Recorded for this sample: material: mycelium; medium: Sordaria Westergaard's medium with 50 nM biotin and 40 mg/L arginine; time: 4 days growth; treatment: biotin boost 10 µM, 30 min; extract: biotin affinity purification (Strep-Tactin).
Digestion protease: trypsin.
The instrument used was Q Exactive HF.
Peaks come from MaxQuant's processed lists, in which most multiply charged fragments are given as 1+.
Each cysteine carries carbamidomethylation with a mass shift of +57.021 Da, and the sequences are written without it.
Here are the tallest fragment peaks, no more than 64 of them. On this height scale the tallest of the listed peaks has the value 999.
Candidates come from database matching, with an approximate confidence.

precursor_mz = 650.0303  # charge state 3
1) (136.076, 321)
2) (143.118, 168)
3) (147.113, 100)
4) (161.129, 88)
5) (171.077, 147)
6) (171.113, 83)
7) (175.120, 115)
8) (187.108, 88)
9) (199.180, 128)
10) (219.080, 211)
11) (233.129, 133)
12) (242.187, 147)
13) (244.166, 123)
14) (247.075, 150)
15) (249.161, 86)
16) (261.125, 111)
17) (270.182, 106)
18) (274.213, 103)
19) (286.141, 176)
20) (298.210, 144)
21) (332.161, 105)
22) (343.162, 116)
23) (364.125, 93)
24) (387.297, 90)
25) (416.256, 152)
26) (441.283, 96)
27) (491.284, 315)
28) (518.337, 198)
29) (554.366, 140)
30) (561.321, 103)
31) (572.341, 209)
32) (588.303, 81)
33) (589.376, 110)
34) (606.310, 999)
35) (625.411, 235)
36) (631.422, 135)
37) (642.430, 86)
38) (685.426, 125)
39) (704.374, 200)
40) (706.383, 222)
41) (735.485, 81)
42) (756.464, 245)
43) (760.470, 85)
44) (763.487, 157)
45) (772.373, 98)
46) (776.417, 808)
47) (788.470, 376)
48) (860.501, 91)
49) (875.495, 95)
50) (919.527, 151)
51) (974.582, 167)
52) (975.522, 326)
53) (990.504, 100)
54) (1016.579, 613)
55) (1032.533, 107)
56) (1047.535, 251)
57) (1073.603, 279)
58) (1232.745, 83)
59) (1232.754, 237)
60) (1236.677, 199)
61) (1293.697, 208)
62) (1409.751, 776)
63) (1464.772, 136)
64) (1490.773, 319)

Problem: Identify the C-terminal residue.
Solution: Lysine, symbol K.

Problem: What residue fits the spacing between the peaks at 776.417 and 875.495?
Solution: The peaks are 99.078 apart, matching valine (V) with residue mass 99.068.

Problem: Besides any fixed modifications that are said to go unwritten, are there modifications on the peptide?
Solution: Modified: yes (deamidation on N14).

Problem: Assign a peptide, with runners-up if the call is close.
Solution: AQKLLAYLGDVAVN[+0.9840]GSSIK (confidence 99%)

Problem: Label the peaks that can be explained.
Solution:
  606.310 y(6)
  776.417 y(8)
  788.470 b(7)
  136.076 Y immonium
  1490.773 y(15)-NH3
  491.284 y(5)
  1073.603 b(10)
  1047.535 y(11)
  625.411 b(6)
  286.141 internal LGD
  416.256 y(4)-H2O
  242.187 y(2)-H2O
  554.366 b(5)
  343.162 internal GDVA
  270.182 internal VAV
  990.504 y(10)
  147.113 y(1)
  441.283 b(4)
  875.495 y(9)
  760.470 a(7)
  588.303 y(6)-H2O

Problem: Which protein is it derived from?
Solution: Pyruvate carboxylase (SMACR_05967, A0A8S8ZUM7), residues 461 to 479.

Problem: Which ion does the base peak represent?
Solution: Identity of m/z 606.310: y(6) - the last 6 residues (NGSSIK), charge 1+.

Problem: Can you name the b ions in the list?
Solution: b4, b5, b6, b7 and b10.

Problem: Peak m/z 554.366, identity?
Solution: mz=554.366; ion=b(5); description=the first 5 residues (AQKLL), charge 1+